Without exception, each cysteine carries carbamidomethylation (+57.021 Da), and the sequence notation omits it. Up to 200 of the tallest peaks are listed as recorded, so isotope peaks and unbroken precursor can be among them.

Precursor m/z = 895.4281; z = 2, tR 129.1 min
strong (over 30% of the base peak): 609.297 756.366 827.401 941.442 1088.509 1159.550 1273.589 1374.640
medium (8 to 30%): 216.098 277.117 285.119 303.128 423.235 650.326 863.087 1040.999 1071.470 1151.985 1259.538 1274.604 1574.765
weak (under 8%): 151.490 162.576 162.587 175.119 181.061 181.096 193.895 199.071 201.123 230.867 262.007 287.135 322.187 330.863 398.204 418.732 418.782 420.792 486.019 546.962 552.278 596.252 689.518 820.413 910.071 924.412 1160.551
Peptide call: SQSLTNAFNAFGETFR (prob. 99%)
Formula: C79H116N22O26
Calculated mass: 1788.8431 Da
Share of listed intensity explained: 75%
Bonds covered: 14 of 15
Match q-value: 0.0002
Measured neutral mass: 1788.842 Da
Interpreted peaks:
y1: 175.119
b2-17: 199.071
internal SL: 201.123
b2: 216.098
b3-18: 285.119
internal TNA: 287.135
b3: 303.128
y2: 322.187
b4-18: 398.204
y3: 423.235
y4: 552.278
y5: 609.297
y6: 756.366
y7: 827.401
y8-17: 924.412
y8: 941.442
y9-17: 1071.470
y9: 1088.509
y10: 1159.550
y10 isotope: 1160.551
y11: 1273.589
y12: 1374.640
y14: 1574.765

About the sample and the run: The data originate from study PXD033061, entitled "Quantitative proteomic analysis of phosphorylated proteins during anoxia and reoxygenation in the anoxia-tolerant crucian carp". This one is from Carassius carassius. Conditions of this sample: material: brain; extract: phosphopeptides (TiO2 enrichment). Protease used: trypsin. Data were collected on Q Exactive.